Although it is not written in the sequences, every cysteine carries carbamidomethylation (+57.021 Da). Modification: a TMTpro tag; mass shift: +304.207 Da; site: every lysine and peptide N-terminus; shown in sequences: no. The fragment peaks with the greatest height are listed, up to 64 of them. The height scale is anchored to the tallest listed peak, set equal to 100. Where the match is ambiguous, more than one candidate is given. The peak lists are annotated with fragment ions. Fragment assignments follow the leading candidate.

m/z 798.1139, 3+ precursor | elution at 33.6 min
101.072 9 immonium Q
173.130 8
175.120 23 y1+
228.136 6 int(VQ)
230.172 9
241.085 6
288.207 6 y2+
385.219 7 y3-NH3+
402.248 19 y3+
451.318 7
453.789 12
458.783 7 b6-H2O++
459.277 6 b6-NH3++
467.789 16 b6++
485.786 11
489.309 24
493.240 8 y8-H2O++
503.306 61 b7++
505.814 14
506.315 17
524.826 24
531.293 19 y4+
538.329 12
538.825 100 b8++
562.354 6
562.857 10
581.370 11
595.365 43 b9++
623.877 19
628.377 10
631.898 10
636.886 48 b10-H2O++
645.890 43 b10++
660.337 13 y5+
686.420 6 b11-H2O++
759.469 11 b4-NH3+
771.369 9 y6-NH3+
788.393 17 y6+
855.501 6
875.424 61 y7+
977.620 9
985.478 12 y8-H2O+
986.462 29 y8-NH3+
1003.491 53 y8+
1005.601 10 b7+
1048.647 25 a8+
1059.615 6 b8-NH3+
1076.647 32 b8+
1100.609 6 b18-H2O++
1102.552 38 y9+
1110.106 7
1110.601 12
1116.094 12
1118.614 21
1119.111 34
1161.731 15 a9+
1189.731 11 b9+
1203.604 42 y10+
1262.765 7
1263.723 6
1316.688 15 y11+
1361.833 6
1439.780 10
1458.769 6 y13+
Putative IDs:
#1 RTLTGTAALTVQSQEENLR (99%)
Molecular formula: C94[13C]7H175N29[15N]2O35
Error: +6.5 ppm
Share of listed intensity explained: 71%
Cleavages seen: 13 of 18
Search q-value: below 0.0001
From protein: Leukotriene A-4 hydrolase (Lta4h, P24527)
Position in protein: 33-51
Stretches of unproven order: R1-T6

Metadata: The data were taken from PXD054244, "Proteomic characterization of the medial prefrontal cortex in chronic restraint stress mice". In terms of species, the sample is from Mus musculus. Sample conditions: material: medial prefrontal cortex. The digesting enzyme was trypsin. Mass spectrometer: Orbitrap Fusion Lumos.